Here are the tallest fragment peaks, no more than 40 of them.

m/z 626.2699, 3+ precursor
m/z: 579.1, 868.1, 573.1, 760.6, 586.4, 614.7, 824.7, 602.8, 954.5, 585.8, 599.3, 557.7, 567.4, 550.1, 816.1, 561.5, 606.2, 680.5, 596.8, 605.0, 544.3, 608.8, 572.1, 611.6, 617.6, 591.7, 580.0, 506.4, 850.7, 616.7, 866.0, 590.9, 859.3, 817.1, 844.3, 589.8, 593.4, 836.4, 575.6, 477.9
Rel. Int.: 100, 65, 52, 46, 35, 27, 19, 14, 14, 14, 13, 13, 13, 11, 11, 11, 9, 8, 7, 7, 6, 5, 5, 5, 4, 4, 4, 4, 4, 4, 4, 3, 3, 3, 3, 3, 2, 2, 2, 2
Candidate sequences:
1. AASQC[Carbamidomethyl]M[Oxidation]FC[Carbamidomethyl]AYVC[Carbamidomethyl]HKK (90%)
Monoisotopic mass: 1875.7889 Da
Bonds covered: 6 of 14
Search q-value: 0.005
Organism: Mus musculus
Observed mass: 1875.788 Da
Peak labels: y10++ at 680.5, y11++ at 760.6, y12++ at 824.7, y12+++ at 550.1, y13++ at 868.1, y13+++ at 579.1, y14+++ at 602.8, b14++ at 866.0

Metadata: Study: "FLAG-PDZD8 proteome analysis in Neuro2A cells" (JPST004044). Organism of origin: Mus musculus. FLAG immunopurification from whole cell extracts, SDS-PAGE with silver staining, shotgun LC-MS/MS on an LTQ Orbitrap. Sample conditions: strain: Neuro2A; material: cells; extract: FLAG immunoprecipitate. The digest was prepared with trypsin. Note that the instrument was LTQ Orbitrap. Expect fragment mass errors of up to 0.5 m/z.